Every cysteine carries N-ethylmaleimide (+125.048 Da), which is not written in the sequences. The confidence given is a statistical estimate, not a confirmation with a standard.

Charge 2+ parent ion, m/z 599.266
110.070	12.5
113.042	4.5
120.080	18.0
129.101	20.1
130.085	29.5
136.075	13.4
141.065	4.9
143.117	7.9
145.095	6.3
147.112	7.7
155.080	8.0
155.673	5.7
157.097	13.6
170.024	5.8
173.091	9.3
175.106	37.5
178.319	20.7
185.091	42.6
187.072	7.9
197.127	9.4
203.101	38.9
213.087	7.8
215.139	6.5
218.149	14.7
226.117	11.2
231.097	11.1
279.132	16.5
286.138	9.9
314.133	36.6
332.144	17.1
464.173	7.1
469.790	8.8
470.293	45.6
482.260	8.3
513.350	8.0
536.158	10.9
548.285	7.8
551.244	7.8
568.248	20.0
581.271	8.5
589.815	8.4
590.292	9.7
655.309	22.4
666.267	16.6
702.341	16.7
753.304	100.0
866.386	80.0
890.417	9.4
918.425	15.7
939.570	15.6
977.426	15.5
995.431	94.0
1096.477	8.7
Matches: {"TTEISDW[+31.9898]DAK": 0.90}
Modified residues: dioxidation on W7
Molecular formula: C50H76N12O22
Theoretical neutral mass: 1196.5197 Da
Matched intensity: 60%
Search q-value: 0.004
Precursor neutral mass: 1196.517 Da
Explained peaks: 129.10 y1-H2O+, 130.09 y1-NH3+, 147.11 y1+, 175.11 a2+, 185.09 b2-H2O+, 187.07 int(DA), 203.10 b2+, 213.09 int(TE-H2O), 218.15 y2+, 231.10 int(TE), 314.13 b3-H2O+, 332.14 b3+, 536.16 int(SDW[+31.9898]D), 551.24 y4+, 666.27 y5+, 753.30 y6+, 866.39 y7+, 977.43 y8-H2O+, 995.43 y8+, 1096.48 y9+

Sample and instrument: Organisms in this study: Yarrowia lipolytica and Rhodotorula toruloides. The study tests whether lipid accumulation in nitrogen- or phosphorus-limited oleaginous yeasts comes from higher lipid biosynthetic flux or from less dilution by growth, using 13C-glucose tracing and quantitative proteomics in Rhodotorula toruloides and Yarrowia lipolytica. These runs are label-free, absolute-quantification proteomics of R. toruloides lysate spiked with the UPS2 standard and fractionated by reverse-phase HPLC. Recorded for this sample: strain: IFO0880; material: cells; method: label-free data-dependent acquisition, Orbitrap Fusion Lumos. Digestion was done with trypsin. The data were collected using HCD fragmentation.